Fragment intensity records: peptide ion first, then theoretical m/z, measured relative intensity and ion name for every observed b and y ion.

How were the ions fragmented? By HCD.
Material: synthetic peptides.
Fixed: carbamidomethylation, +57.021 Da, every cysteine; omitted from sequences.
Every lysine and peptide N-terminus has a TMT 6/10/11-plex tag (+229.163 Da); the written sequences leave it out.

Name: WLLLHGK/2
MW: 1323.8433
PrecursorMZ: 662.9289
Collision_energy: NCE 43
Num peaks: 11
376.276 30 y1
416.250 100 b1
433.297 94 y2
529.334 85 b2
570.356 66 y3
642.418 63 b3
683.440 23 y4
755.502 20 b4
796.524 12 y5
892.561 3 b5
909.608 7 y6

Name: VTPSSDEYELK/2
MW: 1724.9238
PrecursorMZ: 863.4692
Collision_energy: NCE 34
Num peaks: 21
329.239 99 b1
376.276 55 y1
430.286 100 b2
489.360 44 y2
614.371 6 b4
618.402 16 y3
648.830 5 y9(2+)
699.354 8 y10(2+)
701.403 3 b5
781.466 16 y4
816.430 26 b6
910.508 24 y5
945.473 11 b7
1025.535 5 y6
1108.536 5 b8
1112.567 6 y7
1199.599 6 y8
1237.579 16 b9
1296.652 48 y9
1350.663 8 b10
1397.700 23 y10

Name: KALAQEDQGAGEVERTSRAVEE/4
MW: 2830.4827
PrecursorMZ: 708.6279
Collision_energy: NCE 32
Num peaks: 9
386.278 67 b3(2+)
421.797 67 b4(2+)
485.826 67 b5(2+)
550.347 33 b6(2+)
588.304 67 y10(2+)
607.861 100 b7(2+)
700.401 33 b9(2+)
809.395 100 y15(2+)
828.951 33 b12(2+)